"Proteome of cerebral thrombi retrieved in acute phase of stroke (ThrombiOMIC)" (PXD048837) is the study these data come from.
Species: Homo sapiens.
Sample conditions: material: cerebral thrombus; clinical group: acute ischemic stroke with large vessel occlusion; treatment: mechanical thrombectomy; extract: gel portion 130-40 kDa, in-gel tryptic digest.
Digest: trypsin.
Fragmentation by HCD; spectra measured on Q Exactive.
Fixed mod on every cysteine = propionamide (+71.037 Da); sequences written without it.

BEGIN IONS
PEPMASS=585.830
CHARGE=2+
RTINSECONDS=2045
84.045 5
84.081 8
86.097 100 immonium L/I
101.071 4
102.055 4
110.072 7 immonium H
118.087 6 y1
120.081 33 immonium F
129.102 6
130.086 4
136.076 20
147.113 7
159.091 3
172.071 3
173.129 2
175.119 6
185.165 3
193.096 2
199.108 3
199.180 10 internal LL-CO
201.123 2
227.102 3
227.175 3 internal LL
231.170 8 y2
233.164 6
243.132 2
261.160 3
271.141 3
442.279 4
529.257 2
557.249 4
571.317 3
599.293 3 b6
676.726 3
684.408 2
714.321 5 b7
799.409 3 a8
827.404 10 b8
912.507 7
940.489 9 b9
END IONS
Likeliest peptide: GSGFHLDLLLV, 99%
Elemental formula: C55H87N13O15
Calculated monoisotopic mass: 1169.6445 Da
Share of listed intensity explained: 61%
Backbone bonds with an ion: 5 of 10
Source protein: Band 3 anion transport protein (SLC4A1, P02730)
Position in protein: 699-709
Protein's organism: Homo sapiens